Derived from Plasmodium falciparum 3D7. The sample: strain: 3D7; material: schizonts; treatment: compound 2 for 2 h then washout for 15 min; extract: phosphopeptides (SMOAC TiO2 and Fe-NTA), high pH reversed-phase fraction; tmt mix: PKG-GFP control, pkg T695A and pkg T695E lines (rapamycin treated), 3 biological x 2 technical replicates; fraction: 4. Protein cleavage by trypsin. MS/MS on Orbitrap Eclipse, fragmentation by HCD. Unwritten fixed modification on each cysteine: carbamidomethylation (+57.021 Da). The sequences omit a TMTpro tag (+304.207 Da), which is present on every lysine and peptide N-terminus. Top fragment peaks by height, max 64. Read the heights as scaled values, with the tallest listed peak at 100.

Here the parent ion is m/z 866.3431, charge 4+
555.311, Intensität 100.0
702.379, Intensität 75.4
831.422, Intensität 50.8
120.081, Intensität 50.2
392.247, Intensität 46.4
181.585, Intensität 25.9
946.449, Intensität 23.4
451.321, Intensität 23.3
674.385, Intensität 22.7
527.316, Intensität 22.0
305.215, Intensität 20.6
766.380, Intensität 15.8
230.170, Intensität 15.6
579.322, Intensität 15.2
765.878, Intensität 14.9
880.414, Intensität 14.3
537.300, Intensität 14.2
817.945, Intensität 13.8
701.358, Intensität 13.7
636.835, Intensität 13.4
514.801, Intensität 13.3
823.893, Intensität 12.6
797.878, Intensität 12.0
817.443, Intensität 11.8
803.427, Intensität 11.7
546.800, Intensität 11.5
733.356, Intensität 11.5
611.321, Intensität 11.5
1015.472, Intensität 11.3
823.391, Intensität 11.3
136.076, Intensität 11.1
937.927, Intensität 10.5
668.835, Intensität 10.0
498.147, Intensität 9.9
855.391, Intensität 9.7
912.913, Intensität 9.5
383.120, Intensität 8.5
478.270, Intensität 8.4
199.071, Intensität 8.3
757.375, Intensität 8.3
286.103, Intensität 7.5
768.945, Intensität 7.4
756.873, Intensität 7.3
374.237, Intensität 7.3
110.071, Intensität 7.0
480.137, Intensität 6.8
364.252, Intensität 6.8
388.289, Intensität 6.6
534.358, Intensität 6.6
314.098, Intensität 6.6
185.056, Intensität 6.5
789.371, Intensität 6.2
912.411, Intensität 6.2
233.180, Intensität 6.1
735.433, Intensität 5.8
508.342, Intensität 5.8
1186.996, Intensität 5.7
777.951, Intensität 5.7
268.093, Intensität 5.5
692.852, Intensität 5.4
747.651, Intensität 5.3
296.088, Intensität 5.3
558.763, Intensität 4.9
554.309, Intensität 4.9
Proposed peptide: SYFEDS(+79.97)ES(+79.97)DDNDEEDEHRNSM(+15.99)K
Certainty: confident, 99%
Competing matches: none close
Molecular formula: C122[13C]14H204N32[15N]4O63P2S | Precursor error: +0.6 ppm | Bonds covered: 14 of 21 | Protein match: Splicing factor 3B subunit 2, putative (PF3D7_1461600, Q8IKL7) | Location: 109-130 | Observed mass: 3461.343 Da | Residues the ladder does not order: S6-D10, R18-M21
Labelled peaks:
110.07,Imm-H
120.08,Imm-F
136.08,Imm-Y
305.22,whole tag
364.25,a_1
392.25,b_1
451.32,y_1
478.27,y_5^2+
514.80,y_6-64^2+
527.32,a_2
534.36,y_2-64
537.30,b_2-18
546.80,y_6^2+
555.31,b_2
579.32,y_7-64^2+
611.32,y_7^2+
636.84,y_8-64^2+
668.84,y_8^2+
674.39,a_3
701.36,y_9-64^2+
702.38,b_3
733.36,y_9^2+
735.43,y_4-64
765.88,y_10-64^2+
766.38,y_10-64^2+ 13C
789.37,y_10-17^2+
797.88,y_10^2+
803.43,a_4
823.39,y_11-64^2+
823.89,y_11-64^2+ 13C
831.42,b_4
855.39,y_11^2+
880.41,y_12-64^2+
912.41,y_12^2+
912.91,y_12^2+ 13C
946.45,b_5
1015.47,b_6-98